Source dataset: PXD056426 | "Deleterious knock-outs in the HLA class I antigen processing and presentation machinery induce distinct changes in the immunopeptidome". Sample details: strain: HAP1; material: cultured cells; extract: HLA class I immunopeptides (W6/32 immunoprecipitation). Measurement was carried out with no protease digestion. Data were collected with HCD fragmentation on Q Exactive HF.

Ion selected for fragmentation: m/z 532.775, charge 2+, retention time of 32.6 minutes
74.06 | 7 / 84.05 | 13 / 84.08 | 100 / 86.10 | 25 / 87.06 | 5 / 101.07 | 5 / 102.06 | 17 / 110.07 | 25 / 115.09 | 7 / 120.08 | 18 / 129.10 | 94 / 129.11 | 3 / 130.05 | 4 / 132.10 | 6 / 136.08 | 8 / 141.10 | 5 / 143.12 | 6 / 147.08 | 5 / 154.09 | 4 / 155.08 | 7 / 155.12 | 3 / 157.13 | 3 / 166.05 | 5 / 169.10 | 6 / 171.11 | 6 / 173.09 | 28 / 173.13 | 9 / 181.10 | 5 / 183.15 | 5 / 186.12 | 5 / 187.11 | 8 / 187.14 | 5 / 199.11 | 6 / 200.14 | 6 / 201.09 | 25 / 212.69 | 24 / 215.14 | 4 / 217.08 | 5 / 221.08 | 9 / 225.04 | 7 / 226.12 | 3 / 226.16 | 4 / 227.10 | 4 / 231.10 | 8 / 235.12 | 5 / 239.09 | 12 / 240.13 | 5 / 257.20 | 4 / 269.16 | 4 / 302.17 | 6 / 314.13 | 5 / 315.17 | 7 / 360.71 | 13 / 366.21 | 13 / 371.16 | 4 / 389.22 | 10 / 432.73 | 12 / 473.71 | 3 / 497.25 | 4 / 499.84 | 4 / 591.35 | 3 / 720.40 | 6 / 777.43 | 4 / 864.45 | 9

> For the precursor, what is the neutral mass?
1063.535 Da, which is the difference m/z − 1.00728 multiplied by 2.

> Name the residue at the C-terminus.
Leucine or isoleucine, written L/I.

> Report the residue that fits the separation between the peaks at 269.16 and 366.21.
A residue mass of 97.05, that of proline (P), matches the observed gap of 97.05.

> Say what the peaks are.
mz,ion
84.08,immonium K-NH3
173.09,a(2)
86.10,immonium L/I
201.09,b(2)
110.07,immonium H
102.06,immonium E
360.71,y(6) 2+
84.05,immonium E-H2O
366.21,y(3)
432.73,y(8) 2+
389.22,y(7) 2+
864.45,y(8)
720.40,y(6)
132.10,y(1)
371.16,internal-ESGP
777.43,y(7)
269.16,y(2)
497.25,y(9) 2+

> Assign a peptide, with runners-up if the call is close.
1. AESGPEKPHL - 0.99

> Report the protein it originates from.
PIH1 domain-containing protein 1 (PIH1D1, Q9NWS0), residues 201 to 210.

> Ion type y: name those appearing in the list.
y1, y2, y3, y6, y7, y8 and y9.

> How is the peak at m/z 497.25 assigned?
The peak at m/z 497.25 belongs to y(9) 2+, i.e. the last 9 residues (ESGPEKPHL), charge 2+.